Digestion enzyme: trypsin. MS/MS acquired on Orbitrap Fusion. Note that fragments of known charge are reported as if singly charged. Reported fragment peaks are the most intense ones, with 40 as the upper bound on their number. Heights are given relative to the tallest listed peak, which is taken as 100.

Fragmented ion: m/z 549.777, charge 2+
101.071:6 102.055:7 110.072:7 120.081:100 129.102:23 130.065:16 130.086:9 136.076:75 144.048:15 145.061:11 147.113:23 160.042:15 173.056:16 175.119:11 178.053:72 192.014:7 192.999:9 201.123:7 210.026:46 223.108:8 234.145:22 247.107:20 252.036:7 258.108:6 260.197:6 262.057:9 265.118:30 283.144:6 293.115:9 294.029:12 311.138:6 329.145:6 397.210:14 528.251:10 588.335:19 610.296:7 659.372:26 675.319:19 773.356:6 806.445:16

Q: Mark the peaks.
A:
102.055 a1
120.081 imm F
129.102 y1-H2O
130.086 y1-NH3
136.076 imm Y
147.113 y1
258.108 int AGE
260.197 y2
265.118 a2
283.144 int YF-CO
293.115 b2
311.138 int YF
329.145 int AGEA
588.335 y6
659.372 y7
806.445 y8

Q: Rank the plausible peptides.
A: EYFAGEAALK
Confidence in the match: near certain
Next best: none found

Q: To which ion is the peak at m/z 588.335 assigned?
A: That peak, m/z 588.335, is y6: the last 6 residues (GEAALK), charge 1+.

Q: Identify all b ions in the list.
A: b2.

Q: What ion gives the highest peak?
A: m/z 120.081, ion imm F, the immonium ion of phenylalanine.

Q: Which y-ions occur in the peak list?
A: y1, y2, y6, y7 and y8.